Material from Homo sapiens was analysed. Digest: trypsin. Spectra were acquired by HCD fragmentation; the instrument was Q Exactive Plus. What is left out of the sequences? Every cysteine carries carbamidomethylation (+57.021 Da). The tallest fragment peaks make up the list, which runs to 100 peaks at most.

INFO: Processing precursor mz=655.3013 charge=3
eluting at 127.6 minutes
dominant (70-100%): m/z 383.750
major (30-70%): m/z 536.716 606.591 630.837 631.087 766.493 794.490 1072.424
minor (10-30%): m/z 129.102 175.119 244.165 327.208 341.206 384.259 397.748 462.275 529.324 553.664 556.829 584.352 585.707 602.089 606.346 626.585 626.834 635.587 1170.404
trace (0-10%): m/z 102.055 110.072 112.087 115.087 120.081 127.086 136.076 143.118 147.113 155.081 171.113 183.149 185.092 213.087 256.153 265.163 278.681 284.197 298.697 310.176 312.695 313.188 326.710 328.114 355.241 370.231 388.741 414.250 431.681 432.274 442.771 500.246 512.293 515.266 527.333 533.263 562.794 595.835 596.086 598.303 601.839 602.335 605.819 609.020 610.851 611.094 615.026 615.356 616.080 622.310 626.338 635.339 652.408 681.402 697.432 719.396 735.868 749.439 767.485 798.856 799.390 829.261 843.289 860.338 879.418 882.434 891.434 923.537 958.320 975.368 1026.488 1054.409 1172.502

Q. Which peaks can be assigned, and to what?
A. 147.113 = y1, 244.165 = y2, 843.289 = y7, 958.320 = y8, 1170.404 = y10, 585.707 = y10++, 414.250 = b3, 527.333 = b4, 584.352 = b5, 681.402 = b6, 341.206 = b6++, 794.490 = b7, 397.748 = b7++, 129.102 = y1-H2O, 313.188 = y3-H3PO4, 515.266 = y5-H3PO4, 860.338 = y8-H3PO4, 975.368 = y9-H3PO4, 1072.424 = y10-H3PO4, 536.716 = y10-H3PO4++, 388.741 = b7-H2O++, 766.493 = a7, 328.114 = PDD internal, 102.055 = immonium E, 112.087 = immonium R-NH3

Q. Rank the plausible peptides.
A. {"RKELGPLPDDDDMAS(+79.97)PK": "confident"}

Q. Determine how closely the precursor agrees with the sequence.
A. Calc. m/z 655.2992, error +3.2 ppm.

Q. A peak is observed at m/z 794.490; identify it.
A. Ion: b7. m/z: 794.490. Corresponds to the first 7 residues (RKELGPL), charge 1+.

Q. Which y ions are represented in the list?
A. y1, y2, y7, y8 and y10.